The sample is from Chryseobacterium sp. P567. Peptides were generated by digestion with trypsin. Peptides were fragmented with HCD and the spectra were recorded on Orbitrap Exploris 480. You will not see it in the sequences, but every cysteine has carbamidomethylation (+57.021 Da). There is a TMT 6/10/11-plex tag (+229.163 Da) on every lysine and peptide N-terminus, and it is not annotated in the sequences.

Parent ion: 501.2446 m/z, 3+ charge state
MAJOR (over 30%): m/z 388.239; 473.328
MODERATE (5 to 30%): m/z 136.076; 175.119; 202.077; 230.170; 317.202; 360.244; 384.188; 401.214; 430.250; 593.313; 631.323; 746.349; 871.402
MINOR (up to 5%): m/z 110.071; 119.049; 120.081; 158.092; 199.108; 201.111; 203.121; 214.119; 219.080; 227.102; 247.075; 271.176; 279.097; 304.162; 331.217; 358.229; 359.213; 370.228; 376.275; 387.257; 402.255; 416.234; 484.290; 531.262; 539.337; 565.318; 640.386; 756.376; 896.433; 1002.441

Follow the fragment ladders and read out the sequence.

The precursor, m/z 501.2446 with charge state 3+, has neutral mass 1500.712 Da.

Reading the y ions from the C-terminus, with water plus a proton (19.018) as the start:
y1 175.119: +156.101 = R
y2 304.162: +129.043 = E
y3 401.214: +97.052 = P
y5 631.323: +230.109 = a gap consistent with E + T, or M + V
y6 746.349: +115.026 = D
Interval from the last y ion to the full peptide (MH+): 755.37 = a gap, not read here

The b series goes from the N-terminus, and its starting value is a proton (1.007):
b1 359.213: +358.206 = E with the terminal +229.16
b2 430.250: +71.037 = A
b3 593.313: +163.063 = Y
b4 756.376: +163.063 = Y
b5 871.402: +115.026 = D
b6 1002.441: +131.039 = M

Joining the ladders at b 1002.441 and y 401.214: 99.07 = V

The peptide in the match is EAYYDMVPER, at 1500.712 Da by calculation.

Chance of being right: 0.99
Peak assignments:
mz,ion
175.119,y1
304.162,y2
401.214,y3
201.111,y3++
631.323,y5
746.349,y6
359.213,b1
430.250,b2
593.313,b3
756.376,b4
871.402,b5
1002.441,b6
158.092,y1-NH3
384.188,y3-NH3
331.217,a1
402.255,a2
565.318,a3
199.108,internal PE-CO
219.080,internal DM-CO
227.102,internal PE
247.075,internal DM
279.097,internal YD
136.076,imm(Y)
230.170,cleaved tag